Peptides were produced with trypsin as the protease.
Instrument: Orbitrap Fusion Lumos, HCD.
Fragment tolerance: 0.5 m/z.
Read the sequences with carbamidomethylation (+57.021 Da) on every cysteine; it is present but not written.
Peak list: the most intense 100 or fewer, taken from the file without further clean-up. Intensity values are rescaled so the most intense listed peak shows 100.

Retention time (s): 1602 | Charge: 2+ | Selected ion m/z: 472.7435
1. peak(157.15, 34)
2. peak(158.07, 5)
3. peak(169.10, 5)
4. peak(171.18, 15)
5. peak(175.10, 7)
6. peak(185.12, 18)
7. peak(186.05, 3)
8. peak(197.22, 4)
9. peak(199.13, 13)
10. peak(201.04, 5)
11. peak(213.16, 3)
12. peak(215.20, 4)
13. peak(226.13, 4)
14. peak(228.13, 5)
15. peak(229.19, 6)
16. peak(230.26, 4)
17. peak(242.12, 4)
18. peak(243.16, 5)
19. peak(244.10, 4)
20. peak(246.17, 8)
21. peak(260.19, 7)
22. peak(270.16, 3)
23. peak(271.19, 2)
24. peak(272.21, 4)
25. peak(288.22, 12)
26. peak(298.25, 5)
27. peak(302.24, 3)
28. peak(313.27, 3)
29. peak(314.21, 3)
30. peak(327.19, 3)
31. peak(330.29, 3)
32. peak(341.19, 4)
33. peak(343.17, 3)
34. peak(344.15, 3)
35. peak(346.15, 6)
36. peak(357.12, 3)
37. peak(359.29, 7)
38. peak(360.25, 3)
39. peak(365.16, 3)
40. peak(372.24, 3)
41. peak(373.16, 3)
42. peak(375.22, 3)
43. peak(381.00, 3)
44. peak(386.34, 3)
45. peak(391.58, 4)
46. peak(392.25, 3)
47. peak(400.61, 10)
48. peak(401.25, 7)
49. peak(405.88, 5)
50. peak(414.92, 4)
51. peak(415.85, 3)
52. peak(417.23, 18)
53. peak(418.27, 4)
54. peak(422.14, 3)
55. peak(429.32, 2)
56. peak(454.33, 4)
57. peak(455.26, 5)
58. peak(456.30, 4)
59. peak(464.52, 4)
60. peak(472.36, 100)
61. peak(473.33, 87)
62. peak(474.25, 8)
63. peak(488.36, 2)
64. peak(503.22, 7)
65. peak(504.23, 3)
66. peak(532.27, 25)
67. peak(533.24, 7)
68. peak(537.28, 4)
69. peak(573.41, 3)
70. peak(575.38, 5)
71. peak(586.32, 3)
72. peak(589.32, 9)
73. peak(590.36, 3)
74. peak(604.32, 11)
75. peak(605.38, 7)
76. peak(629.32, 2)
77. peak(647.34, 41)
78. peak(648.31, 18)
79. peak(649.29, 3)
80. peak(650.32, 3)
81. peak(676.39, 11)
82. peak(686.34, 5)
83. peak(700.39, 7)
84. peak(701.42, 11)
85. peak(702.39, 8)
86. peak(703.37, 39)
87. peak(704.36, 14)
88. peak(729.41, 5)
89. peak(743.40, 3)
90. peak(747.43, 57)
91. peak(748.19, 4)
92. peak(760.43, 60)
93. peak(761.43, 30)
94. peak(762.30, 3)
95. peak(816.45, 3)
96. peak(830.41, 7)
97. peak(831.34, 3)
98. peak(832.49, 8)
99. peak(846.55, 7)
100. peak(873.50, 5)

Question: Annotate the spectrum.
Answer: 157.15: a2 or y1-H2O, 175.10: y1, 185.12: b2, 270.16: a3, 272.21: y2-NH3, 298.25: b3, 346.15: y3, 417.23: y4, 418.27: y4 isotope, 532.27: y5, 533.24: y5 isotope, 629.32: y6-H2O, 647.34: y6, 648.31: y6 isotope, 743.40: y7-NH3, 760.43: y7, 761.43: y7 isotope, 873.50: y8

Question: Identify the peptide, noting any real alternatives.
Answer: ALLDDAGNR (99%)

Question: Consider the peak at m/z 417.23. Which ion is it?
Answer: For m/z 417.23, the assignment is y4: the last 4 residues (AGNR), charge 1+.

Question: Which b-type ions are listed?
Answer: b2 and b3.

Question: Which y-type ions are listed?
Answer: y1, y3, y4, y5, y6, y7 and y8.

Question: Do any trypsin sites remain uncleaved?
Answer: None present.